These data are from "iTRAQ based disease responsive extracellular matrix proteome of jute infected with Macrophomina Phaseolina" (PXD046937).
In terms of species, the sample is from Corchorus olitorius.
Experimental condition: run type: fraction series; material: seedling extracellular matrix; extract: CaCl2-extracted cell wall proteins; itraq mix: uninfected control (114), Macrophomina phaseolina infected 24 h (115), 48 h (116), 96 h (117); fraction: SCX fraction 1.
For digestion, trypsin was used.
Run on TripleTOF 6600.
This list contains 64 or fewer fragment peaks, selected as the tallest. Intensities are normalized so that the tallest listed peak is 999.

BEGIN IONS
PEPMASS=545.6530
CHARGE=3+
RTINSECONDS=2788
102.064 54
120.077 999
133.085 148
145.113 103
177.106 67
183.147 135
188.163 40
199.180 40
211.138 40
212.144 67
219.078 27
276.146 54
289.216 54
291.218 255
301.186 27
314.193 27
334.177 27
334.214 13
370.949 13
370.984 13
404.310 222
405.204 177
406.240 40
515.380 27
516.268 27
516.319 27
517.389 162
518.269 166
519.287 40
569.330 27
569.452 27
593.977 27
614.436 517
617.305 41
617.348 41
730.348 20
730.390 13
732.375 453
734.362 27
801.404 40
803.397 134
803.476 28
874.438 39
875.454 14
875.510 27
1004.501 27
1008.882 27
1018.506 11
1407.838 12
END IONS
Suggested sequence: (itraq4)-MELVDAAFPLLK(itraq4) - 99%
PTMs: an iTRAQ 4-plex tag on the N-terminus and an iTRAQ 4-plex tag on K12
Formula: C71[13C]6H127N15[15N]2O19S
Theoretical neutral mass: 1633.9357 Da
Mass error: +0.9 ppm
Backbone bonds with an ion: 9 of 11
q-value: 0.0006
Protein match: Malate dehydrogenase (COLO4_15876, A0A1R3JKQ2)
Protein positions: 56-67
Protein's organism: Corchorus olitorius
Precursor neutral mass: 1633.937 Da
Peak assignments: 276.15 [b_1]; 291.22 [y_1]; 517.39 [y_3]; 518.27 [b_3]; 614.44 [y_4]; 617.35 [b_4]; 732.38 [b_5]; 803.40 [b_6]; 874.44 [b_7]